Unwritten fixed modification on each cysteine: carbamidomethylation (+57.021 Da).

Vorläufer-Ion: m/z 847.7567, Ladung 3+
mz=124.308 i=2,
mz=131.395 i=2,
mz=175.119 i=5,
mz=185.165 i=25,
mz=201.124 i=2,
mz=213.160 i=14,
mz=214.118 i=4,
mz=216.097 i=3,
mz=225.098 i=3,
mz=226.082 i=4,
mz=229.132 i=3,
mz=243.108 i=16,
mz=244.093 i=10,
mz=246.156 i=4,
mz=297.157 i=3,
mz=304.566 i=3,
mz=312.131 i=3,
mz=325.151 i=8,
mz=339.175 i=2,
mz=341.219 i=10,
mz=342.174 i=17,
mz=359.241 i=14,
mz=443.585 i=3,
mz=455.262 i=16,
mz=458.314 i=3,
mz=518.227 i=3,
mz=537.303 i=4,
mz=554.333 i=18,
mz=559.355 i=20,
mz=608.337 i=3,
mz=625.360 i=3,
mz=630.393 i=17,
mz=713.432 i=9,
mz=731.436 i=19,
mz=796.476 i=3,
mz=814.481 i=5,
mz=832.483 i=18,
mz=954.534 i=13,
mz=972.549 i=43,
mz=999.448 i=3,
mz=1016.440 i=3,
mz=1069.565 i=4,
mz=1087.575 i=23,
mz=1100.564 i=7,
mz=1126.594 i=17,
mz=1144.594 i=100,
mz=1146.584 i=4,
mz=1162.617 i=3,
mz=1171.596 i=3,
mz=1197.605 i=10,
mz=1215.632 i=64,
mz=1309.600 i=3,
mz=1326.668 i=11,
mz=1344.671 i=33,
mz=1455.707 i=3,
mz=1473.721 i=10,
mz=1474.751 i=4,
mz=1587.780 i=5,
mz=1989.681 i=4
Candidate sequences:
  LVQNVANNTNEEAGDGT[-18.0106]TTATVLAR (40%)
  LVQNVANNTNEEAGDGTT[-18.0106]TATVLAR (30%)
  LVQNVANNTNEEAGDGTTT[-18.0106]ATVLAR (15%)
Measured neutral mass: 2540.248 Da
Peak assignments (top candidate): 1144.59 -> y12, 1215.63 -> y13, 972.55 -> y10, 1344.67 -> y14, 185.17 -> a2, 1087.58 -> y11, 559.36 -> y5, 731.44 -> y7, 832.48 -> y8, 554.33 -> b5, 630.39 -> y6, 1126.59 -> y12-H2O, 243.11 -> internal-QN, 455.26 -> b4, 359.24 -> y3, 213.16 -> b2, 954.53 -> y10-H2O, 1326.67 -> y14-H2O, 244.09 -> internal-NE, 1473.72 -> y15, 341.22 -> b3, 713.43 -> y7-H2O, 175.12 -> y1, 1587.78 -> y16, 814.48 -> y8-H2O, 226.08 -> internal-NE-H2O, 246.16 -> y2, 214.12 -> internal-NV, 1069.57 -> y11-H2O, 537.30 -> b5-NH3, 458.31 -> y4, 625.36 -> b6, 1309.60 -> b12-NH3, 608.34 -> b6-NH3, 216.10 -> internal-NT, 1455.71 -> y15-H2O, 229.13 -> y2-NH3, 201.12 -> internal-TV

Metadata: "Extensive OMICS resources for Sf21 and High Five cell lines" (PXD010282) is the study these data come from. The study's record names Spodoptera frugiperda and Trichoplusia ni. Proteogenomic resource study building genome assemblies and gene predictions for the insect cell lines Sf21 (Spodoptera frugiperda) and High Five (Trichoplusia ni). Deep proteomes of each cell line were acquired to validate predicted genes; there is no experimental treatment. The proteins underwent trypsin digestion. Fragments with a clear isotope pattern were recalculated as singly charged ions.